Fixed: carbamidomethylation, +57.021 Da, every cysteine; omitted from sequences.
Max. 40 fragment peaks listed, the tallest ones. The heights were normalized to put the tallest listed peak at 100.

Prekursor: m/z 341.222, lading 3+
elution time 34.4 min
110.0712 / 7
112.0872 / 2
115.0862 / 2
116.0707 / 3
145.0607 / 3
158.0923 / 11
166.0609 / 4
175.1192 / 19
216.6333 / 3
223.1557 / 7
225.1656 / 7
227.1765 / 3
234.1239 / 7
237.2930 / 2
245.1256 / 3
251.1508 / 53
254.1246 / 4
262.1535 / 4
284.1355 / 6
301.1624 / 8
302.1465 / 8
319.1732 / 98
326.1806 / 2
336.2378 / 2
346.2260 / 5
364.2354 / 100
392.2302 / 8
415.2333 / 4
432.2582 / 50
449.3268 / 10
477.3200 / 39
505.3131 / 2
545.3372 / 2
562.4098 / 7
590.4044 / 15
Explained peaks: y1 +R (175.12) | y2 +S (262.15) | y3 +G (319.17) | y4 +L (432.26) | y4++ (216.63) | y5 +L (545.34) | b2 +LH (251.15) | b3 +L (364.24) | b4 +I (477.32) | b5 +L (590.40) | y1-NH3 (158.09) | y2-NH3 (245.13) | y3-H2O (301.16) | y3-NH3 (302.15) | y4-NH3 (415.23) | b3-H2O (346.23) | a2 (223.16) | a3 (336.24) | a4 (449.33) | a5 (562.41) | int GS (145.06) | int LI (227.18) | immonium H (110.07) | immonium R-NH3 (112.09)
Ranking: {"LHLILLGSR": 0.99}
Modified residues: none
Molecular formula: C47H84N14O11
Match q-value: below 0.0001
Observed mass: 1020.644 Da
Order taken from the database: L1-H2

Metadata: The sample is from Ferrimicrobium acidiphilum DSM 19497. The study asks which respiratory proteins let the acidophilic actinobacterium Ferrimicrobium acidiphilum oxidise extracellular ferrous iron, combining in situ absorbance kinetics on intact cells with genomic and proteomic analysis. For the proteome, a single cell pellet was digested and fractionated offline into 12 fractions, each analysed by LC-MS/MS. Experimental condition: strain: DSM 19497; material: cells. Digestion protease: trypsin. Recorded with HCD fragmentation (instrument: Orbitrap Fusion).